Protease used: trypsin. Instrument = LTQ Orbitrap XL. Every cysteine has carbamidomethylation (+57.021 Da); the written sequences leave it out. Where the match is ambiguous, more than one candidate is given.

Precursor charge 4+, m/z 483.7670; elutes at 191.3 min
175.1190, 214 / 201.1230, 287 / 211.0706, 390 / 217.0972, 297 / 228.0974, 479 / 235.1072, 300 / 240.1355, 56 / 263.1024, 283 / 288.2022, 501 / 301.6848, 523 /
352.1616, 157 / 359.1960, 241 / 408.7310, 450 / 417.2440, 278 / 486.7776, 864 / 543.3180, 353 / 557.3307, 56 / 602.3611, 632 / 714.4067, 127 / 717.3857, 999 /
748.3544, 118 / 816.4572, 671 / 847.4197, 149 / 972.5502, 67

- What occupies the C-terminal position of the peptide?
  Arginine, symbol R.

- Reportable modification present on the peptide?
  The answer is no.

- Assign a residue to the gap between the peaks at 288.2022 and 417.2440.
  The gap amounts to 129.0418; the matching residue is glutamate (E) at residue mass 129.0426.

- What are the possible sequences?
  FDIEKDVLGVVDGKEIR
ID confidence: near certain
Other contenders: n/a

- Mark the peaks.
  175.1190: y1
288.2022: y2
417.2440: y3
602.3611: y5
301.6848: y5(2+)
717.3857: y6
359.1960: y6(2+)
816.4572: y7
408.7310: y7(2+)
972.5502: y9
486.7776: y9(2+)
543.3180: y10(2+)
714.4067: y13(2+)
263.1024: b2
748.3544: b6
847.4197: b7
235.1072: a2

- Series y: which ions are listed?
  y1, y2, y3, y5, y6, y7, y9, y10 and y13.

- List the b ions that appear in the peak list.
  b2, b6 and b7.

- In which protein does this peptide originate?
  aconitate hydratase (acnA-II, Q88KF4), residues 537 to 553.

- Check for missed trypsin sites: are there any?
  2 in total, after K5 and K14.